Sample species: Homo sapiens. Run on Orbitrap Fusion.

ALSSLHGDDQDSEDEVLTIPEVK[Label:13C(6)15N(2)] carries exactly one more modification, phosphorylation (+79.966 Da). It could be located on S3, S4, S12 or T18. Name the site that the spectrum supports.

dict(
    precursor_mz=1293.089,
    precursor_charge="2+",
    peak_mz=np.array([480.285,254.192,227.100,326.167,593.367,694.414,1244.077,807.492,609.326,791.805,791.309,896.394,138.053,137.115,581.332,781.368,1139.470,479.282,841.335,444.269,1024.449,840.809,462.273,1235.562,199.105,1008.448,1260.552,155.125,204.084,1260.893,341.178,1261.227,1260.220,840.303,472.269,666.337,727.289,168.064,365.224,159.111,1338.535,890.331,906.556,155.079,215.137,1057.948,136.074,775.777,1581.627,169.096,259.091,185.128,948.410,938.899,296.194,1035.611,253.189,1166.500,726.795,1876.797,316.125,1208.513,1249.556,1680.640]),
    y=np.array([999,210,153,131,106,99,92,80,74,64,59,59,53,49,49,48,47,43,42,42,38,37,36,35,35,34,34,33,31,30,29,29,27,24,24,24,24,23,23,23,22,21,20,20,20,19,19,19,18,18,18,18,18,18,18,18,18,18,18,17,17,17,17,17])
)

Agreement with y6 at 694.414, y7 at 807.492 and b15^2+ at 840.303 is found for S12 but not for T18. Localization to S12 is in line with b6 at 609.326, b8 at 781.368 and b9 at 896.394; localization to S4 is not. What is seen for b6 at 609.326, b8 at 781.368 and b9 at 896.394 fits S12 and does not fit S3. The modification sits at S12, so the peptide is ALSSLHGDDQDS[Phospho]EDEVLTIPEVK[Label:13C(6)15N(2)].

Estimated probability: 99%
Peaks accounted for: 480.285 = y4, 254.192 = y2, 227.100 = internal PE, 326.167 = internal PEV, 593.367 = y5, 694.414 = y6, 1244.077 = parent-98^2+, 807.492 = y7, 609.326 = b6, 791.805 = b15-98^2+ isotope, 791.309 = b15-98^2+, 896.394 = b9, 137.115 = y1-18, 581.332 = a6, 781.368 = b8, 1139.470 = b11, 444.269 = a5, 1024.449 = b10, 840.809 = b15^2+ isotope, 462.273 = y4-18, 199.105 = internal PE-28, 1008.448 = y18-98^2+, 155.125 = y1, 341.178 = b4-18, 840.303 = b15^2+, 472.269 = b5, 666.337 = b7, 727.289 = b14-98^2+ isotope, 365.224 = y3-18, 906.556 = y8, 215.137 = internal LT, 775.777 = b14^2+, 1581.627 = b15-98, 185.128 = b2, 1035.611 = y9, 1166.500 = b21^2+, 726.795 = b14-98^2+, 1208.513 = b12-98, 1680.640 = b16-98